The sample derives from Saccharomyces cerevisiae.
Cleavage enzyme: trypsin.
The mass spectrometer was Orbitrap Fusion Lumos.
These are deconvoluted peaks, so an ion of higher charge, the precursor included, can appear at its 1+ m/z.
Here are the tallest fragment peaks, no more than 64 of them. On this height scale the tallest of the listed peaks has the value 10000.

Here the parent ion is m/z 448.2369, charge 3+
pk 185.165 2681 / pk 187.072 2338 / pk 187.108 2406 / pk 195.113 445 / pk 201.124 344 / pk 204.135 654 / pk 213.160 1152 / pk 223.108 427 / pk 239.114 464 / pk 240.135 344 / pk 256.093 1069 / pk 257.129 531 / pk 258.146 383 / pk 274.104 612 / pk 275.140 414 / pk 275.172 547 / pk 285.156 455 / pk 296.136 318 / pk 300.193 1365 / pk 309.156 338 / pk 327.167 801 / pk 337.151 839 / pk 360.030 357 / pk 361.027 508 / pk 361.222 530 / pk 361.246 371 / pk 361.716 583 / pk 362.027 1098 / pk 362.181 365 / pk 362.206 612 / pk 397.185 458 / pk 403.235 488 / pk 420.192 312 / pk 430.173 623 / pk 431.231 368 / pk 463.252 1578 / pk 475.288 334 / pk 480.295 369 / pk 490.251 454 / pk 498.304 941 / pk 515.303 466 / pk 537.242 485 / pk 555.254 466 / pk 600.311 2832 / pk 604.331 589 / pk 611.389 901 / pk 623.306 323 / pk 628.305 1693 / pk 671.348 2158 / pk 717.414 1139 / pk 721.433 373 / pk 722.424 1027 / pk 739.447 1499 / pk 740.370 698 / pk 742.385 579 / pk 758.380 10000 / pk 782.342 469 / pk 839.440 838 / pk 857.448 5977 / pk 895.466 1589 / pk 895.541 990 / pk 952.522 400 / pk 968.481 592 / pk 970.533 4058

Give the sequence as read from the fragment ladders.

Neutral mass 1341.689 Da (precursor m/z 448.2369, 3+).

y ions: C-terminus first, starting mass water plus a proton (19.018):
y2 204.135: +185.117 = a gap that could be G + K
y3 275.172: +71.037 = A
y4 362.206: +87.034 = S
y5 463.252: +101.046 = T
y6 600.311: +137.059 = H
y7 671.348: +71.037 = A
y8 758.380: +87.032 = S
y9 857.448: +99.068 = V
y10 970.533: +113.085 = L/I
Mass difference, last y ion to MH+: 372.16 = tentatively W + W

From a start of one proton (1.007), the b ions read from the N-terminal end:
b 187.072: +186.065 = a gap that could be W, or A + D, or E + G
b 274.104: +87.032 = S

Across the two ladders, b 274.104 to the complement of y 970.533: 99.07 = V

These steps get as far as [186.065]SVLVSAHTSA[185.117], leaving the gaps open. Any L could be I.

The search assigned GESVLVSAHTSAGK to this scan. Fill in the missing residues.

186.065 Da is GE, whose residues add up to 186.064.
185.117 Da is GK, whose residues add up to 185.116.
Whole peptide: calculated 1341.689 Da, measured 1341.689.

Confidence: 99%
Peak annotations: 185.165 internal VL-CO; 187.072 b2; 187.108 y2-NH3; 204.135 y2; 213.160 internal VL; 239.114 internal HT; 256.093 b3-H2O; 258.146 y3-NH3; 274.104 b3; 275.172 y3; 296.136 internal SAH; 300.193 internal SVL; 362.206 y4; 397.185 internal SAHT; 463.252 y5; 600.311 y6; 671.348 y7; 740.370 y8-H2O; 758.380 y8; 839.440 y9-H2O; 857.448 y9; 952.522 y10-H2O; 970.533 y10